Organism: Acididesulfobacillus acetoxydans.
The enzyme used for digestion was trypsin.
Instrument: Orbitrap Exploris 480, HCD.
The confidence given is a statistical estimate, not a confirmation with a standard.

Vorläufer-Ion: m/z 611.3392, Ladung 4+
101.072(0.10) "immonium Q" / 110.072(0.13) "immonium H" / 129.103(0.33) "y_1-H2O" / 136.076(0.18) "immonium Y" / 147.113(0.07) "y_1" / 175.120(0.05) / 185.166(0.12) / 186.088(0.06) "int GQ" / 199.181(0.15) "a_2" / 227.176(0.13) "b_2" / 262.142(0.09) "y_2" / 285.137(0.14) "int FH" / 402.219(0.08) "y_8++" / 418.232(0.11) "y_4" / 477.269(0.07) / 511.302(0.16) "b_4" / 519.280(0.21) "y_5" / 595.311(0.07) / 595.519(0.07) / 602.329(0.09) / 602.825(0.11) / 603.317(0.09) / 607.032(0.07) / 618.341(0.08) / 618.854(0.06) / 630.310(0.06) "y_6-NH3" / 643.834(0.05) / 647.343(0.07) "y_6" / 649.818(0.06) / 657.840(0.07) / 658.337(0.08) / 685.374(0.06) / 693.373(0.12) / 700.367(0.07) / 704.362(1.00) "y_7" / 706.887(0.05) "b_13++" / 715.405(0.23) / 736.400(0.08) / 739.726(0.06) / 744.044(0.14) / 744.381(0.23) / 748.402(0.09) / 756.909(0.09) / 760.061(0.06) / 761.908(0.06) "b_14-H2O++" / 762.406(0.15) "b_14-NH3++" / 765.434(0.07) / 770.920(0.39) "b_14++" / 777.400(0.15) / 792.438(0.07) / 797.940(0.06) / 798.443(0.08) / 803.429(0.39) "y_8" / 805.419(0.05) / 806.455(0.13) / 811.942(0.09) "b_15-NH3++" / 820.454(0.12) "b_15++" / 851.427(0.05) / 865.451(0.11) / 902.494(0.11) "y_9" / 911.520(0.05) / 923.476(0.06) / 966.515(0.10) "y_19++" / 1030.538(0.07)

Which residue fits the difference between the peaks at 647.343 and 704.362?
Peak-to-peak difference 57.019; matches glycine (G), residue mass 57.021.

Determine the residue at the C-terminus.
K (lysine).

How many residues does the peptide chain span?
It has 23 residues.

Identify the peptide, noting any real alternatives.
LLFHPQTGKLYGGQVVGQTGVDK (confidence 99%)